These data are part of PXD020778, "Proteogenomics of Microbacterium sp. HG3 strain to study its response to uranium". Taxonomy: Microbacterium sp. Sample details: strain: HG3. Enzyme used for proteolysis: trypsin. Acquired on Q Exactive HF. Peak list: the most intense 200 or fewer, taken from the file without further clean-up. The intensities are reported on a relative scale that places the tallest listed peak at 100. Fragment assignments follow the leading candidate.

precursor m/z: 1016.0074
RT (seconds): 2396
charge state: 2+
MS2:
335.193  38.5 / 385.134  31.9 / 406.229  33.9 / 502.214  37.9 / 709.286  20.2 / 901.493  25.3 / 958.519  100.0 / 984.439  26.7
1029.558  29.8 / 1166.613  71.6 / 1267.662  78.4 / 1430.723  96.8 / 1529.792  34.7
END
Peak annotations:
335.193  y3 +STK
406.229  y4 +A
901.493  y9
958.519  y10 +G
1029.558  y11 +A
1166.613  y12 +H
1267.662  y13 +T
1430.723  y14 +Y
1529.792  y15 +V
502.214  b5
385.134  b4-H2O
984.439  b9-H2O
Peptide matches:
1. ESDAVVYTHAGPEVAVASTK (prob. 90%)
PTMs: none
Intensity explained: 97%
Bond coverage: 9 of 19
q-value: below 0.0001
Protein match: Glutamine--fructose-6-phosphate transaminase (Isomerizing) (glmS, A0ACD4B807)
Protein positions: 387-406
Residues the ladder does not order: E1-V5, P12-V16, S18-K20